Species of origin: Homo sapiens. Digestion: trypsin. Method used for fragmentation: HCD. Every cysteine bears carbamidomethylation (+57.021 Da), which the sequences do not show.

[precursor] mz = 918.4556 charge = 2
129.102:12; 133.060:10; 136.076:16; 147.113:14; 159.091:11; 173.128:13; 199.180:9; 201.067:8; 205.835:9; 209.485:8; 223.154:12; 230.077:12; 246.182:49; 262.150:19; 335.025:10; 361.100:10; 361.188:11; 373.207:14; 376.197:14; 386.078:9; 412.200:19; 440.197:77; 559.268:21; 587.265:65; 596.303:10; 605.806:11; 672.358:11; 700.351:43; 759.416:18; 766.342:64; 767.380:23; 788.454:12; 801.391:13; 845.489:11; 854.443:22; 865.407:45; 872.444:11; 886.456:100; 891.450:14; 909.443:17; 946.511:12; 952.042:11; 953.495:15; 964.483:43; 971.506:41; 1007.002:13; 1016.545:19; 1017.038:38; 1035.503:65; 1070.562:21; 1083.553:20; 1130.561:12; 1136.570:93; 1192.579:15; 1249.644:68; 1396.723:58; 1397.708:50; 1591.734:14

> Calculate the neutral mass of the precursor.
(m/z − 1.00728) × 2 = 1834.897 Da.

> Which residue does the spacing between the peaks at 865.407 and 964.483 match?
The residue matching the gap of 99.076 is valine (V), residue mass 99.068.

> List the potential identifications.
* [Acetyl]-M[Oxidation]LHFLTAVVGSTCDVK, 0.99

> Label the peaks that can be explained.
147.113 -> y_1; 246.182 -> y_2; 766.342 -> y_7; 865.407 -> y_8; 964.483 -> y_9; 1035.503 -> y_10; 1136.570 -> y_11; 1249.644 -> y_12; 1396.723 -> y_13; 767.380 -> y_14 2+; 440.197 -> b_3; 587.265 -> b_4; 700.351 -> b_5; 801.391 -> b_6; 872.444 -> b_7; 971.506 -> b_8; 1070.562 -> b_9; 129.102 -> y_1-H2O; 376.197 -> b_3-CH4SO; 953.495 -> b_8-H2O; 412.200 -> a_3; 559.268 -> a_4; 672.358 -> a_5; 886.456 -> precursor-CH4SO 2+; 909.443 -> precursor-H2O 2+

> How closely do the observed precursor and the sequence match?
We calculate m/z 918.4551, so the error is +0.5 ppm.